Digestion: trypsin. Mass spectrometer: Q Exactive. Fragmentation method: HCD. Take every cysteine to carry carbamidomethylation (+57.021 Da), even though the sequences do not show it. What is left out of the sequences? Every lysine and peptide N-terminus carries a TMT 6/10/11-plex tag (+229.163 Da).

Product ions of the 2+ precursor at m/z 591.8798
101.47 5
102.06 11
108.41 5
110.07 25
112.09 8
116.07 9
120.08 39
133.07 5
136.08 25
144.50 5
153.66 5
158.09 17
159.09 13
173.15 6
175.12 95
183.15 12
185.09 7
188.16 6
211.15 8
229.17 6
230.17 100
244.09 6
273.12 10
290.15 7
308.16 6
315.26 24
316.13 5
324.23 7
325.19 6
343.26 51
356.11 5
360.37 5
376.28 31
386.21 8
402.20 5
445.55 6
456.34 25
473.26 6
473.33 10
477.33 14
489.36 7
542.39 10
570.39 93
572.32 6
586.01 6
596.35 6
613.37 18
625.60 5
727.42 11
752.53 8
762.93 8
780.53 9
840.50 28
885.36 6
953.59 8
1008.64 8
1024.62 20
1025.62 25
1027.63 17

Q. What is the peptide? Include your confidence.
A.
- ILNPLLDR	0.99

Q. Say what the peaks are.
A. 230.17 -> whole tag, 175.12 -> y1, 570.39 -> b3, 343.26 -> b1, 840.50 -> y7, 456.34 -> b2, 315.26 -> a1, 613.37 -> y5, 158.09 -> y1-NH3, 183.15 -> internal PL-CO, 727.42 -> y6, 273.12 -> y2-NH3, 542.39 -> a3, 780.53 -> b5, 1008.64 -> b7, 211.15 -> internal PL, 752.53 -> a5, 112.09 -> immonium R-NH3, 386.21 -> y3-NH3, 290.15 -> y2, 324.23 -> internal PLL, 596.35 -> y5-NH3, 325.19 -> internal LNP

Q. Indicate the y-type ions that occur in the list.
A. y1, y2, y5, y6 and y7.

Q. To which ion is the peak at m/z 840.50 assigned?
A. m/z 840.50 is labelled y7, which refers to the last 7 residues (LNPLLDR), charge 1+.

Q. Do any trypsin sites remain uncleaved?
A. The peptide contains none.